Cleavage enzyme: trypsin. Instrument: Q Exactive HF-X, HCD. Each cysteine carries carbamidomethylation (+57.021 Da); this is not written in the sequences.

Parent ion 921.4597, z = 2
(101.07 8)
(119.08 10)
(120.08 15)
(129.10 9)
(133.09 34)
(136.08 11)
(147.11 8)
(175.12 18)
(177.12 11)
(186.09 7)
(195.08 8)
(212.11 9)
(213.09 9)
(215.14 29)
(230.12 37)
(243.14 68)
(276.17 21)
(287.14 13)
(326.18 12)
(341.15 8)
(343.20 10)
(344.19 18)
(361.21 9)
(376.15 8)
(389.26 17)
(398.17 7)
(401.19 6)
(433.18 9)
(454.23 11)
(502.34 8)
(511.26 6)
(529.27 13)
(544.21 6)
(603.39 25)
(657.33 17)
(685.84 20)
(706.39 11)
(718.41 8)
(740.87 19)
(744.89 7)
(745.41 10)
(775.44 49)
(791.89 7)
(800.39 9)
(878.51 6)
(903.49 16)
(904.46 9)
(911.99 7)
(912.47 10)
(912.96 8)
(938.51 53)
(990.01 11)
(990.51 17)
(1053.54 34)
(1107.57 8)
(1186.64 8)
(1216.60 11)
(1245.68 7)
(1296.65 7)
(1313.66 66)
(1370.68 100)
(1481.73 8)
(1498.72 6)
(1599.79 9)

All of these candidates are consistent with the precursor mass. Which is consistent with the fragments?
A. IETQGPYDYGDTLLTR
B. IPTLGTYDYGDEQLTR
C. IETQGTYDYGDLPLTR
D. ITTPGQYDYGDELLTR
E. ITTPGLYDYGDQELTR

Candidate A, IETQGPYDYGDTLLTR.

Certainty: high
Assigned peaks:
ion	m/z
y12	1370.68
b2	243.14
y11	1313.66
y8	938.51
y7	775.44
internal-TQ	230.12
y9	1053.54
a2	215.14
y5	603.39
y2	276.17
y12++	685.84
y13-H2O++	740.87
b3	344.19
y1	175.12
y11++	657.33
y3	389.26
internal-TQG	287.14
b5	529.27
b3-H2O	326.18
b4-H2O	454.23
Imm-Y	136.08
y10	1216.60
y14++	800.39
y14	1599.79
internal-GPYD	433.18
internal-TQ-H2O	212.11
internal-PYD	376.15
Imm-Q	101.07
y4	502.34
y6	718.41
internal-QG	186.09
y14-NH3++	791.89
b5-H2O	511.26